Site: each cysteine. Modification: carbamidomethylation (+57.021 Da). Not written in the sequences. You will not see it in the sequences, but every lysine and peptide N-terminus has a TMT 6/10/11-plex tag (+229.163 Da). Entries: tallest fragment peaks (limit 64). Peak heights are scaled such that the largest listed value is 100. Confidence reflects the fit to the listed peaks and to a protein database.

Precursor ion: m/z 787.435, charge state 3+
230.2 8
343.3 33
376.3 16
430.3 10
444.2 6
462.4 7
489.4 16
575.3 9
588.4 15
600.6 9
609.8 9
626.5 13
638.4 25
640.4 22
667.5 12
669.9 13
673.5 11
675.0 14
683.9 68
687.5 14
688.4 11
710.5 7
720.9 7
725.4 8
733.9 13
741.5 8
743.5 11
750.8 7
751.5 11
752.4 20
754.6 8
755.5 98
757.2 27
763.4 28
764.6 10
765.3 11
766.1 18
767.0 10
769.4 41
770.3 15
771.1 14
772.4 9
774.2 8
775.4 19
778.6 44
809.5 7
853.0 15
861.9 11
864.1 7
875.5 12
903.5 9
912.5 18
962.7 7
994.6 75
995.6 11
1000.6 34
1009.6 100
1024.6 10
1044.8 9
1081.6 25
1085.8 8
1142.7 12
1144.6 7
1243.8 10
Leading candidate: LPPPPGSPLGHSPTASPPPTAR
Probability correct: 0.99
Next best: nothing close
PTMs: only the fixed ones
Formula: C104[13C]4H171N28[15N]O30
Matched intensity: 47%
Cleavages seen: 11 of 21
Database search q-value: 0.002
From protein: Protein Wiz (WIZ, O95785)
Residues: 1140-1161
Precursor neutral mass: 2359.283 Da
Annotated peaks:
230.2 8 ?
343.3 33 b1
376.3 16 ?
430.3 10 ?
444.2 6 y4
462.4 7 ?
489.4 16 ?
575.3 9 ?
588.4 15 ?
600.6 9 ?
609.8 9 y12^2+
626.5 13 ?
638.4 25 y6 or y13^2+
640.4 22 b11^2+
667.5 12 ?
669.9 13 ?
673.5 11 y21^3+
675.0 14 b12-18^2+
683.9 68 b12^2+
687.5 14 ?
688.4 11 ?
710.5 7 ?
720.9 7 ?
725.4 8 y7
733.9 13 ?
741.5 8 ?
743.5 11 y15^2+
750.8 7 ?
751.5 11 ?
752.4 20 ?
754.6 8 ?
755.5 98 ?
757.2 27 ?
763.4 28 ?
764.6 10 ?
765.3 11 ?
766.1 18 ?
767.0 10 ?
769.4 41 ?
770.3 15 ?
771.1 14 ?
772.4 9 ?
774.2 8 b14-18^2+
775.4 19 ?
778.6 44 ?
809.5 7 b15-18^2+
853.0 15 b16-18^2+
861.9 11 b16^2+
864.1 7 y18^2+
875.5 12 b7
903.5 9 ?
912.5 18 y19^2+
962.7 7 ?
994.6 75 y10
995.6 11 y10 13C
1000.6 34 y21-18^2+
1009.6 100 y21^2+
1024.6 10 ?
1044.8 9 ?
1081.6 25 y11
1085.8 8 b9
1142.7 12 b10
1144.6 7 ?
1243.8 10 ?

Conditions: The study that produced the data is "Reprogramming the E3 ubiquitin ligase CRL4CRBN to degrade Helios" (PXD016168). The sample was sourced from Homo sapiens. The study develops small-molecule molecular glues that reprogram the CRL4-CRBN E3 ligase to degrade the Treg transcription factor Helios. Global proteomics in Jurkat cells treated with DMSO (triplicate) or 1 µM of compound ALV1 or ALV2 for 4 hours assesses degradation selectivity, with all conditions multiplexed in one TMT 11-plex pool analysed as 24 fractions. Proteins were cut into peptides with trypsin. Mass spectrometer Orbitrap Fusion Lumos, fragmentation CID. Expect fragment mass errors of up to 0.5 m/z.